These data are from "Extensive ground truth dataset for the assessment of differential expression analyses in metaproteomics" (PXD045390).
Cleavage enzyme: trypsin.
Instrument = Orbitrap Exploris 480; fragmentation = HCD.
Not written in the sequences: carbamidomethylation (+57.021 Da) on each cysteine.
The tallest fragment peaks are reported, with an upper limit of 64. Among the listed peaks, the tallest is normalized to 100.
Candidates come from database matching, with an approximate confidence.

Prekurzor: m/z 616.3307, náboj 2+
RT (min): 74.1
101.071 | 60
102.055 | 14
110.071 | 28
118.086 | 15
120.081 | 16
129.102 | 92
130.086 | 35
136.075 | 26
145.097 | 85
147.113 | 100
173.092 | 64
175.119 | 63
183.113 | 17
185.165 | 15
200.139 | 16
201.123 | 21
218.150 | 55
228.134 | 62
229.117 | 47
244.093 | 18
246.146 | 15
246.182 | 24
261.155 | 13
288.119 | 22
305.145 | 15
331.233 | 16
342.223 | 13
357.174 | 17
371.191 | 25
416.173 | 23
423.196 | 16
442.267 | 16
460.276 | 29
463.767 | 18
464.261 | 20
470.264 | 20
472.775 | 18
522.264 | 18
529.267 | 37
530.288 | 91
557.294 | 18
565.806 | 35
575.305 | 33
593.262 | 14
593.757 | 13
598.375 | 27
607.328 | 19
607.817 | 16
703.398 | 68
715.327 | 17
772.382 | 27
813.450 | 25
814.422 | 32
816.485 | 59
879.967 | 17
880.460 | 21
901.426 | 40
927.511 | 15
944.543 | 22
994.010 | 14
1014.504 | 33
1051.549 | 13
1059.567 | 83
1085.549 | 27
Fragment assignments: y1 +K (147.113), y2 +A (218.150), y3 +L (331.233), y4 +E (460.276), y5 +D (575.305), y6 +K (703.398), y7 +L (816.485), y8 +Q (944.543), y8^2 (472.775), y9 +D (1059.567), y9^2 (530.288), y10^2 +A (565.806), b2 +TA (173.092), b3 +D (288.119), b4 +Q (416.173), b5 +L (529.267), b7 +KD (772.382), b8 +E (901.426), b9 +L (1014.504), b10 +A (1085.549), y1-H2O (129.102), y1-NH3 (130.086), y2-H2O (200.139), y2-NH3 (201.123), y4-H2O (442.267), y5-H2O (557.294), y8-NH3 (927.511), y8-H2O^2 (463.767), y8-NH3^2 (464.261), a2 (145.097), precursor-H2O^2 (607.328), precursor-NH3^2 (607.817), int DQ (244.093), int DQL (357.174), imm(Q) (101.071), imm(E) (102.055)
Peptide call: TADQLKDELAK
Probability correct: 0.99
Elemental formula: C52H90N14O20
Precursor error: +1.0 ppm
Explained intensity: 68%
Bond coverage: 10 of 10
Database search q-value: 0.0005